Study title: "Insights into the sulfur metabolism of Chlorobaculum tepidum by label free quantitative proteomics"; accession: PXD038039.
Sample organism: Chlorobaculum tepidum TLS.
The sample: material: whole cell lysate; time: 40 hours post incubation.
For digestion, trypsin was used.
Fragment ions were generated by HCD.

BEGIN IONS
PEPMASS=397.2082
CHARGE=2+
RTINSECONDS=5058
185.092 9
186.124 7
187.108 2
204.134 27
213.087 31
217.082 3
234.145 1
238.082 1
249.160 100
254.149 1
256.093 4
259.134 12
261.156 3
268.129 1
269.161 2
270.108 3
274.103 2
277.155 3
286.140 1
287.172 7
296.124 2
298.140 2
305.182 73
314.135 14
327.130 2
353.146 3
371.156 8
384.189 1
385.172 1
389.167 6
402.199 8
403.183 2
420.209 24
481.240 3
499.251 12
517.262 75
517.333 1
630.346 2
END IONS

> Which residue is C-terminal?
Lysine, written K.

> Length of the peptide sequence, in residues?
A total of 7 residues.

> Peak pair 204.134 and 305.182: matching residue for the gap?
That is a gap of 101.048, so it matches threonine (T) (residue mass 101.048).

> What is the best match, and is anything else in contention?
YIPDTGK (high)

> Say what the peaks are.
a2 249.160 | y5 517.262 | y3 305.182 | int PD 213.087 | y2 204.134 | y4 420.209 | int PDT 314.135 | y5(2+) 259.134 | y5-18 499.251 | int PD-28 185.092 | int PDTG 371.156 | y4-18 402.199 | y2-18 186.124 | y3-18 287.172 | int DTG-18 256.093 | b2 277.155 | int DT 217.082 | int DTG 274.103 | int PDT-18 296.124 | y6 630.346 | y4-17 403.183 | y2-17 187.108

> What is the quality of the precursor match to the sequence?
Theoretical m/z = 397.2082, thus error = +0.1 ppm.

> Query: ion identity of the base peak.
The peak at m/z 249.160 comes from a2, that is, the first 2 residues (YI), charge 1+, minus CO.

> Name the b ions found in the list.
b2.